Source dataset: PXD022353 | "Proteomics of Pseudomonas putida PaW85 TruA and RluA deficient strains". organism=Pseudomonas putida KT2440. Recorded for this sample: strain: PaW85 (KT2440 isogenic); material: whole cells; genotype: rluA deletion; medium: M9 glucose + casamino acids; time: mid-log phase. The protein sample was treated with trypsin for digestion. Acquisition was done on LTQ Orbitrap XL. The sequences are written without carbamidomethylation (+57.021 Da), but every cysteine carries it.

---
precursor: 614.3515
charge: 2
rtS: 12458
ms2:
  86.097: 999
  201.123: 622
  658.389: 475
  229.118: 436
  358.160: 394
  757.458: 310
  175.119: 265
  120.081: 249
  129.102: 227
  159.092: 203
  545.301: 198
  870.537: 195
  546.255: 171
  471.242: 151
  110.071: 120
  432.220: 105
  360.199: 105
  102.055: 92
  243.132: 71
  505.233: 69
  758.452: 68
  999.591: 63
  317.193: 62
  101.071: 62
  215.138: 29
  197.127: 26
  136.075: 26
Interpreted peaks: y1 +R at 175.12, y3 +AA at 317.19, y4 +D at 432.22, y5 +I at 545.30, y6 +L at 658.39, y7 +V at 757.46, y8 +L at 870.54, y9 +E at 999.59, b2 +DL at 229.12, b3 +E at 358.16, b4 +L at 471.24, a2 at 201.12, internal LE-CO at 215.14, internal LE at 243.13, imm. L/I at 86.10, imm. E at 102.06
Assignment: DLELVLIDAAR [confident, 99%]
Modified residues: none; Error: +1.1 ppm; Matched intensity: 77%; Cleavages seen: 8 of 10; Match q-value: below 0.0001; Protein: Tetraacyldisaccharide 4'-kinase (lpxK, Q88LM9); Position in protein: 162-172; Taxon: Pseudomonas putida; Precursor neutral mass: 1226.688 Da